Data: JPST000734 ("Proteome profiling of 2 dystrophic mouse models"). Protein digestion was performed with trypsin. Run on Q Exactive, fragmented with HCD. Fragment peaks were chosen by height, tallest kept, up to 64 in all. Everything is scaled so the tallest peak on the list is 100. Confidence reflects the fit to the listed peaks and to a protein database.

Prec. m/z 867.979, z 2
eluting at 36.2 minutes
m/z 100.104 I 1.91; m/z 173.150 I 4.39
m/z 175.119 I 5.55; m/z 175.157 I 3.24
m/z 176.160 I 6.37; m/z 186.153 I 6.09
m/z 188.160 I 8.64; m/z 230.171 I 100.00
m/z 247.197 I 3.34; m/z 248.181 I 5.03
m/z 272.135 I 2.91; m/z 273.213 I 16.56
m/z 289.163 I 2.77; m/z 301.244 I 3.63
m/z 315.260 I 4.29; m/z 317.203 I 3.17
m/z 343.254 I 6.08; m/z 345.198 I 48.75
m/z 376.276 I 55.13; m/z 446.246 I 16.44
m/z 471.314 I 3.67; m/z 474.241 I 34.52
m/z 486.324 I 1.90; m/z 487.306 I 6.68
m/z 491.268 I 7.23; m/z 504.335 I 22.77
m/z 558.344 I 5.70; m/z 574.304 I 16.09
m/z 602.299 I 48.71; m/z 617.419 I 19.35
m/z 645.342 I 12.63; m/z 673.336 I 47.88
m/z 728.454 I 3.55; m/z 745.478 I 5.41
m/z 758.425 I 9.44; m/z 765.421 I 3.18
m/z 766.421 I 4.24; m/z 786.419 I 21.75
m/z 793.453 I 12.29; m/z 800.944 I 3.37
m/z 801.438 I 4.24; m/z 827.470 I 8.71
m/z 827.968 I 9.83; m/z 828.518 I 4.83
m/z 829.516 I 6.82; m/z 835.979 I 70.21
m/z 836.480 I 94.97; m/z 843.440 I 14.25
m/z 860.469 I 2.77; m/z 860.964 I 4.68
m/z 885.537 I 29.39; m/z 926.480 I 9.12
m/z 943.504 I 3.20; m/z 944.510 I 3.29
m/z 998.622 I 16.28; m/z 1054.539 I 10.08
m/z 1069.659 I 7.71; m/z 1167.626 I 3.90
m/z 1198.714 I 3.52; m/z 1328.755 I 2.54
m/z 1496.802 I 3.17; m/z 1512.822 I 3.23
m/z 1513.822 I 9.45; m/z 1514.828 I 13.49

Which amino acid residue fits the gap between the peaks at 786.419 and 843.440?
The spacing of 57.021 matches glycine (G), whose residue mass is 57.021.

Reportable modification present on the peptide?
Yes, modified as follows: a TMT 6/10/11-plex tag on the N-terminus, oxidation on M7 and a TMT 6/10/11-plex tag on K11.

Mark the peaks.
376.276 is y1, 504.335 is y2, 617.419 is y3, 745.478 is y4, 345.198 is b1, 474.241 is b2, 602.299 is b3, 673.336 is b4, 786.419 is b5, 843.440 is b6, 486.324 is y2-H2O, 487.306 is y2-NH3, 728.454 is y4-NH3, 828.518 is y5-CH4SO, 885.537 is y6-CH4SO, 998.622 is y7-CH4SO, 1069.659 is y8-CH4SO, 926.480 is b7-CH4SO, 1054.539 is b8-CH4SO, 1167.626 is b9-CH4SO, 317.203 is a1, 446.246 is a2, 574.304 is a3, 645.342 is a4, 758.425 is a5, 835.979 is p-CH4SO++, 230.171 is intact tag, 836.480 is p-CH4SO++ isotope

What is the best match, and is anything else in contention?
- (tmt)-DEQALGM(ox)QLQK(tmt), confident, 99%

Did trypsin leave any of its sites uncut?
No missed cleavages.